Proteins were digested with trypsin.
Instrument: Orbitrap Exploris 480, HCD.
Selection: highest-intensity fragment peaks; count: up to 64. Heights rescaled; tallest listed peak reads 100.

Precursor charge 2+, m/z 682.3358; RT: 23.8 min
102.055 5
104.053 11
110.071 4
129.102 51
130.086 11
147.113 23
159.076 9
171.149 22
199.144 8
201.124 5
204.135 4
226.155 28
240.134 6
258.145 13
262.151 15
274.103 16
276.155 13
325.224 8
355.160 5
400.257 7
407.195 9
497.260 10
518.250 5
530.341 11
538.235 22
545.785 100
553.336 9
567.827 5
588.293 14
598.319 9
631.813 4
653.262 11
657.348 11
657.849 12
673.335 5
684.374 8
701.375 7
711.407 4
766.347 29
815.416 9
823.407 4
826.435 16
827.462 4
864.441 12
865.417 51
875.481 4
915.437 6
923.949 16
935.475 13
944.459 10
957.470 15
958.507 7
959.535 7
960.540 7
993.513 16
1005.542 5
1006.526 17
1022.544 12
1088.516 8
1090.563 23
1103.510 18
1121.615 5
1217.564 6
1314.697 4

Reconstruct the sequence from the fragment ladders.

The precursor's neutral mass is 1362.657 Da, given m/z 682.3358 and charge 2+.

The y series is read from the C-terminus and starts from water plus a proton (19.018):
y1 147.113: +128.095 = K
y2 276.155: +129.042 = E
y3 407.195: +131.040 = M
y4 538.235: +131.040 = M
y5 653.262: +115.027 = D
y6 766.347: +113.085 = L/I
y7 865.417: +99.070 = V
y8 993.513: +128.096 = K
y9 1090.563: +97.050 = P
Spacing between the final y ion and MH+: 273.10 = a mass that would fit S + W

b series, N-terminal residue first, counted from a proton (1.007):
b2 159.076: +158.069 = a mass that would fit A + S, or G + T
b3 274.103: +115.027 = D
b ion 598.319: +324.216 = residues left unassigned
b ion 711.407: +113.088 = L/I
b ion 826.435: +115.028 = D
b ion 957.470: +131.035 = M
b ion 1088.516: +131.046 = M
b ion 1217.564: +129.048 = E
Gap from the last b ion to MH+ - H2O: 128.09 = K

Partial sequence: <158.069>DPKVLDMMEK. L is written for L/I.

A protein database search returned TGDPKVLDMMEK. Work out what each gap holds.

TG weighs 158.069, for the gap of 158.069.
Whole peptide: calculated 1362.652 Da, measured 1362.657.

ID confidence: 99%
Marked peaks:
* 102.055 = E immonium
* 104.053 = M immonium
* 129.102 = y1-H2O
* 130.086 = y1-NH3
* 147.113 = y1
* 159.076 = b2
* 226.155 = internal-PK
* 258.145 = y2-H2O
* 274.103 = b3
* 276.155 = y2
* 325.224 = internal-PKV
* 407.195 = y3
* 497.260 = y8 2+
* 538.235 = y4
* 545.785 = y9 2+
* 553.336 = internal-PKVLD
* 598.319 = b6
* 631.813 = y11 2+
* 653.262 = y5
* 673.335 = precursor-H2O 2+
* 684.374 = internal-PKVLDM
* 711.407 = b7
* 766.347 = y6
* 826.435 = b8
* 865.417 = y7
* 957.470 = b9
* 993.513 = y8
* 1088.516 = b10
* 1090.563 = y9
* 1217.564 = b11